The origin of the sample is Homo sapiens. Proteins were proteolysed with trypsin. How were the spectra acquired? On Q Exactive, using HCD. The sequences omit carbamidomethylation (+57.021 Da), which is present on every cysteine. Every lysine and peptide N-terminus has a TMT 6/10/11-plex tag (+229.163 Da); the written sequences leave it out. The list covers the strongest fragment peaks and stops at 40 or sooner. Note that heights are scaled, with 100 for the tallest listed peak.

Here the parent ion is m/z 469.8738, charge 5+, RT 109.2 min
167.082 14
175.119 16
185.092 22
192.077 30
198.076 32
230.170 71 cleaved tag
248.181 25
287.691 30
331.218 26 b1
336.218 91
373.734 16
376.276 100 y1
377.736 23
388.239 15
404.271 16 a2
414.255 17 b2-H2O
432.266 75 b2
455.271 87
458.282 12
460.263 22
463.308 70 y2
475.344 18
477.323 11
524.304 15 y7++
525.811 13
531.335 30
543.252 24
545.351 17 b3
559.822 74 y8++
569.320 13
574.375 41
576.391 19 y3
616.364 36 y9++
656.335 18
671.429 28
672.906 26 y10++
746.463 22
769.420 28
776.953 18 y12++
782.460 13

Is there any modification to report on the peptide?
Yes, list oxidation on M5.

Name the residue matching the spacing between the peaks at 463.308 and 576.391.
Gap of 113.083 observed, consistent with residue mass 113.084 for leucine or isoleucine (L/I).

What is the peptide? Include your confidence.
{"TTITM[+15.9949]AHLLAAREDLSK": "90%"}